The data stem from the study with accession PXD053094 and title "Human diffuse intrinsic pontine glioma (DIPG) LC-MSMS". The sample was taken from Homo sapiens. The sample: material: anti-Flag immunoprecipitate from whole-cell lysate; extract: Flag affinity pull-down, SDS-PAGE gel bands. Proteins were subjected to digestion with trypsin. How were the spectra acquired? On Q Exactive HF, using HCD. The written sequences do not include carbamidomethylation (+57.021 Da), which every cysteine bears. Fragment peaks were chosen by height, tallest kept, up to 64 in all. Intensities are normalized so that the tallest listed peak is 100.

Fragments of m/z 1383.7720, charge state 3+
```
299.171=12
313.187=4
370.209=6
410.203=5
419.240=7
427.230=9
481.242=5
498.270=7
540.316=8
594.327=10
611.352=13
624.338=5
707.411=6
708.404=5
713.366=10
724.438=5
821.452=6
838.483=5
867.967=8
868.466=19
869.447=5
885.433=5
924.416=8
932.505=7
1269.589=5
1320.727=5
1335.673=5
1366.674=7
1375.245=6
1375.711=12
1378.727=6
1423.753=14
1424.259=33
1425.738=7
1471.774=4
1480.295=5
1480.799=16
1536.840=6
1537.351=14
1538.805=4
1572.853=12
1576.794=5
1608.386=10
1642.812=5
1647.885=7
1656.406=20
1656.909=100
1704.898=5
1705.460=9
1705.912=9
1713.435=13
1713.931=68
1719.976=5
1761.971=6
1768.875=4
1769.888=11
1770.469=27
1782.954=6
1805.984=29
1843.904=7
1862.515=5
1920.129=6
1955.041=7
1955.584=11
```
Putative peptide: IQANLAINPAALLPTAASQISEVKPVLPELAFPSSEHRR - 0.90
Modified residues: none
Monoisotopic mass: 4148.2746 Da
Precursor mass error: +4.7 ppm
Explained intensity: 44%
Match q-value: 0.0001
Precursor neutral mass: 4148.294 Da
Order not shown by the fragments: I1-A3, P9-A11, T15-K24, P25-V26, P28-R39
Fragment ions: 1425.738: y(12); 713.366: y(12)^2+; 1538.805: y(13); 867.967: y(15)^2+; 1375.245: y(25)^2+; 1423.753: y(26)^2+; 1480.295: y(27)^2+; 1536.840: y(28)^2+; 1656.406: y(31)^2+; 1713.435: y(32)^2+; 313.187: b(3); 427.230: b(4); 540.316: b(5); 611.352: b(6); 724.438: b(7); 838.483: b(8); 1471.774: y(27)-NH3^2+; 1647.885: y(31)-NH3^2+; 1704.898: y(32)-NH3^2+; 410.203: b(4)-NH3; 594.327: b(6)-NH3; 707.411: b(7)-NH3; 821.452: b(8)-NH3; 1713.931: b(18)-NH3; 299.171: internal ANL; 370.209: internal ANLA; 1424.259: y(26)^2+ 13C; 1537.351: y(28)^2+ 13C